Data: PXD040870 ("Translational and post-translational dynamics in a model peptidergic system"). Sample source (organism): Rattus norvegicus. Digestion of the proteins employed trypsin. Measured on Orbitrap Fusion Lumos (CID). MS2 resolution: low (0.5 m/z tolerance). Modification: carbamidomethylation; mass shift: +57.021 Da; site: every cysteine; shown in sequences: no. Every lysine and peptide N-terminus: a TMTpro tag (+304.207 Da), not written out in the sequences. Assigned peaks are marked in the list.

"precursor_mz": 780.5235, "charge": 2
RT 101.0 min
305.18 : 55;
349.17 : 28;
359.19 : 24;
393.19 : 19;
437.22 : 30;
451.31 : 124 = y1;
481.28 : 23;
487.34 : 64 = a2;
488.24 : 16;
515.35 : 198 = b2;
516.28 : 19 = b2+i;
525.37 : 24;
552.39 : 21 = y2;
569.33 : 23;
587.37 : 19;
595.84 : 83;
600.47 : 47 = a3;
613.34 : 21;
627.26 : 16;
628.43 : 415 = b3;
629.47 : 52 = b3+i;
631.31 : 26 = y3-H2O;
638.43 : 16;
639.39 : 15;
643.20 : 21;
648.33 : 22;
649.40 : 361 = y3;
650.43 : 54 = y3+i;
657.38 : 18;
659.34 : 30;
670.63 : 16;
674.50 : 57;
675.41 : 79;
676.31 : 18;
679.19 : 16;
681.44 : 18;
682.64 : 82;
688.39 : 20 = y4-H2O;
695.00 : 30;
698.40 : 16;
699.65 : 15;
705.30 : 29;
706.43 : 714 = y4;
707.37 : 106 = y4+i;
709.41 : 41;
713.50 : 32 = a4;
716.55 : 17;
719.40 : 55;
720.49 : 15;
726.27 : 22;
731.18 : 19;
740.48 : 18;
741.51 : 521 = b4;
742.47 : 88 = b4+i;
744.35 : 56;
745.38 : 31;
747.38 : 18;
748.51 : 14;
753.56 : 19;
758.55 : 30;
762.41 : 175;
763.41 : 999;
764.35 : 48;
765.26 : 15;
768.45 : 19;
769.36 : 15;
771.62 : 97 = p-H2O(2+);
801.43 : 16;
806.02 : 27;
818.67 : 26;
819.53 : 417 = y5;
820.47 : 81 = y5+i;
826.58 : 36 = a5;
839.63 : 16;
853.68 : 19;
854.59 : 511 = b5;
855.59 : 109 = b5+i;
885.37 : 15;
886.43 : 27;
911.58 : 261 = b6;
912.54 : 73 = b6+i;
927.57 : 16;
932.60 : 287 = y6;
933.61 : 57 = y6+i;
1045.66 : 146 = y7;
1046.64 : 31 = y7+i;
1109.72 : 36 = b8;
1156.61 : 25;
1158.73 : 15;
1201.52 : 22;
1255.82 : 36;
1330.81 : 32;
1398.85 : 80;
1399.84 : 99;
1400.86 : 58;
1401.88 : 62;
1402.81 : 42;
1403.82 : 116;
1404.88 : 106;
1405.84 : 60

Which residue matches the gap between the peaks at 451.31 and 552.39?
Here the gap is 101.08, a match for threonine (T) with its residue mass of 101.05.

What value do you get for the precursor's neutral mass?
M = (m/z − 1.00728) × 2 = 1559.032 Da.

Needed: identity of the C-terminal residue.
K (lysine).

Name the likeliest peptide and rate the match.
{"PIIILGPTK": "firm"}

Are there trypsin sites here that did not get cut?
Zero.

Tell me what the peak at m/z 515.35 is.
m/z 515.35, ion b2, the first 2 residues (PI), charge 1+.

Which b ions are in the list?
b2, b3, b4, b5, b6 and b8.

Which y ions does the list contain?
y1, y2, y3, y4, y5, y6 and y7.